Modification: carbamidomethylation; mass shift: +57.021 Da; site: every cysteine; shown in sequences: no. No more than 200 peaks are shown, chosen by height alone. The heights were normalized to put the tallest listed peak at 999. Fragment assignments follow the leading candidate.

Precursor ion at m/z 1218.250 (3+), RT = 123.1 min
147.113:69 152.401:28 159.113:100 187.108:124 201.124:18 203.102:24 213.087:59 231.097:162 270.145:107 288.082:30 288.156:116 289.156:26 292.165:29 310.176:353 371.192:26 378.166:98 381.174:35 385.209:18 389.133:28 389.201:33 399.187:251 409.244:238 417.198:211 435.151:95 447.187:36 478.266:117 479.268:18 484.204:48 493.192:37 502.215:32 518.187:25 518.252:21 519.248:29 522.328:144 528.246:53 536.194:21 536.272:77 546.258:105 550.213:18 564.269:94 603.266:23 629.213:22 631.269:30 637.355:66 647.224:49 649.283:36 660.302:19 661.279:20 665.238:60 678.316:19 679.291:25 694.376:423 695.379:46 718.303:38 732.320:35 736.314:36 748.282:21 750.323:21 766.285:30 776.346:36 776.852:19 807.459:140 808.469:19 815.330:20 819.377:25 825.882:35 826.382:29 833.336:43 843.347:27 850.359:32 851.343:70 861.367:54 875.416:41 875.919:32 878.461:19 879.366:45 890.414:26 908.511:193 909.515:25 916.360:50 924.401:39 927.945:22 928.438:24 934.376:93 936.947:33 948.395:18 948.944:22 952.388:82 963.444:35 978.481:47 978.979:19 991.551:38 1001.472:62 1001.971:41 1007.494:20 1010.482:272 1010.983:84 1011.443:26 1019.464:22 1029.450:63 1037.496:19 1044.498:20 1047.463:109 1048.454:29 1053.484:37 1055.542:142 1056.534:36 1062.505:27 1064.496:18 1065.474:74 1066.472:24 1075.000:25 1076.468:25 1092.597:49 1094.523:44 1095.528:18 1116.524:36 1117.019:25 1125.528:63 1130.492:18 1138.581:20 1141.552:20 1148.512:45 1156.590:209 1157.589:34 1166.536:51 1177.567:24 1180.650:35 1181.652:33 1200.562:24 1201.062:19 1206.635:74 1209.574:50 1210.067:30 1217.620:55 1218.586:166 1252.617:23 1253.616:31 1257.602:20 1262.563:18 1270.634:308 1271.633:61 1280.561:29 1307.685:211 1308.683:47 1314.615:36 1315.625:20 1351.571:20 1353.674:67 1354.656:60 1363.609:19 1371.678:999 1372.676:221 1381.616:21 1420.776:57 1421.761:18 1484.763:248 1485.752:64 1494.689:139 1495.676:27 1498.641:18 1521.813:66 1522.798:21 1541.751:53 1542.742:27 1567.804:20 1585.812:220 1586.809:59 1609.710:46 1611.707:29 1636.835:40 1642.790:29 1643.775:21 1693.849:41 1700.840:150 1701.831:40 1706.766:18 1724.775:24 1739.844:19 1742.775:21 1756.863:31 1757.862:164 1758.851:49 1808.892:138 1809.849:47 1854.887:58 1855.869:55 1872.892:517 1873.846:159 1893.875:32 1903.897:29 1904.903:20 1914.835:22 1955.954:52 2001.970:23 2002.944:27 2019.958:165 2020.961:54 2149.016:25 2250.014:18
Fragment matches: 147.11: y1, 292.17: y2-H2O, 310.18: y2, 478.27: y4, 479.27: y4 isotope, 776.35: b15 2+, 776.85: b15 2+ isotope, 825.88: b16 2+, 826.38: b16 2+ isotope, 875.42: b17 2+, 875.92: b17 2+ isotope, 878.46: y8, 924.40: b8, 948.94: b18 2+, 1007.49: y9, 1141.55: b22 2+, 1257.60: y11, 1314.62: y12, 1315.63: y12 isotope, 1541.75: y15, 1542.74: y15 isotope, 1642.79: y16, 1903.90: y18, 1904.90: y18 isotope
Top hit: M(ox)KGYSFGHPSSVAGEVVFNTGLGGYSEALTDPAYK 0.90
Modified residues: oxidation on M1
Theoretical neutral mass: 3651.7192 Da
Bond coverage: 15 of 34
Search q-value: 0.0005
Order not fixed by the main ion series: M1-H8, P9-E15, G21-L22, Y25-S26, A28-D31, P32-A33

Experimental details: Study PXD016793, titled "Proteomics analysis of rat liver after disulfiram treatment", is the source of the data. Sample species: Rattus norvegicus. Experimental condition: strain: Sprague-Dawley; material: liver; treatment: disulfiram; dose: 100 mg/kg body weight; medium: standard diet; time: 12 weeks. The protease here was trypsin. For these measurements the instrument was Q Exactive and fragmentation was done by HCD.